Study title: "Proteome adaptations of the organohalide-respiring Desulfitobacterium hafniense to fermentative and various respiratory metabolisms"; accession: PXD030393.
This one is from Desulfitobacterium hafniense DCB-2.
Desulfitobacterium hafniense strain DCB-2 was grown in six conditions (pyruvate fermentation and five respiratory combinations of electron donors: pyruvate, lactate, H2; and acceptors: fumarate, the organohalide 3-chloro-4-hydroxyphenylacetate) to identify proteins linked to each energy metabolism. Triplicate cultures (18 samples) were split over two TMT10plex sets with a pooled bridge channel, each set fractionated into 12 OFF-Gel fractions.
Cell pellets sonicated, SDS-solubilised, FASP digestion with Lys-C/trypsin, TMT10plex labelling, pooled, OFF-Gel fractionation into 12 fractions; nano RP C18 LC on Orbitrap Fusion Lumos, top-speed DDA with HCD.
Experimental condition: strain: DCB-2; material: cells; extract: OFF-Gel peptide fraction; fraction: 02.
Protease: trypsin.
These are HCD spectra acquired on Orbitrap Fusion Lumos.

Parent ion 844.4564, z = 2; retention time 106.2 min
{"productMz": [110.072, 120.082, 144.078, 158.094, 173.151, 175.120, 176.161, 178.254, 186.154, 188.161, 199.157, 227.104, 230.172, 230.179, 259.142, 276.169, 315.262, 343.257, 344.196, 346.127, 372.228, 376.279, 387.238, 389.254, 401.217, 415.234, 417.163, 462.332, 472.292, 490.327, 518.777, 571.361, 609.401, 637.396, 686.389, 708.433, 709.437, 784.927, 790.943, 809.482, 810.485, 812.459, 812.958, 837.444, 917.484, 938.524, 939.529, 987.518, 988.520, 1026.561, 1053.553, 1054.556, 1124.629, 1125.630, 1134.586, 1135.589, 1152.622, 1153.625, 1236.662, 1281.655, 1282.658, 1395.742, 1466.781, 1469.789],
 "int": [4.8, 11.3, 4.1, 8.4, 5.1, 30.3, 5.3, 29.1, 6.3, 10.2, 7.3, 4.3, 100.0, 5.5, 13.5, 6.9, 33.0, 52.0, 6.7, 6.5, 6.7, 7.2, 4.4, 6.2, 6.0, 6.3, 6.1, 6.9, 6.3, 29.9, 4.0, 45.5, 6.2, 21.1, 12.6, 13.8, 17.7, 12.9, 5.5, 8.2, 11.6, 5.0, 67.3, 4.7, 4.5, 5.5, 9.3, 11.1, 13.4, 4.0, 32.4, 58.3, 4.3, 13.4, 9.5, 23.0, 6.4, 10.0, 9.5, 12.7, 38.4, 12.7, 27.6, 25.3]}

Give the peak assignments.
{"intact tag": 230.172, "b_1": 343.257, "y_5-CH4SO": 571.361, "a_1": 315.262, "b_7": 1053.553, "y_1": 175.120, "b_2": 490.327, "b_3": 637.396, "b_4": 708.433, "y_2-NH3": 259.142, "y_9-CH4SO iso1": 988.520, "b_9-H2O": 1281.655, "y_6-CH4SO": 686.389, "Imm-F": 120.082, "y_9-CH4SO": 987.518, "y_10-CH4SO": 1134.586, "y_1-NH3": 158.094, "b_5": 809.482, "y_2": 276.169, "a_2": 462.332, "y_3-NH3": 372.228, "int TED": 346.127, "b_8": 1152.622, "y_4-CH4SO": 472.292, "a_3": 609.401, "y_3": 389.254, "int ATED": 417.163, "b_6": 938.524, "p-CH4SO++": 812.459, "a_8": 1124.629}

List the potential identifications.
[TMT6plex]-LFFATEDVM[Oxidation]ITR
Certainty: firm, 99%

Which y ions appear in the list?
y1, y2 and y3.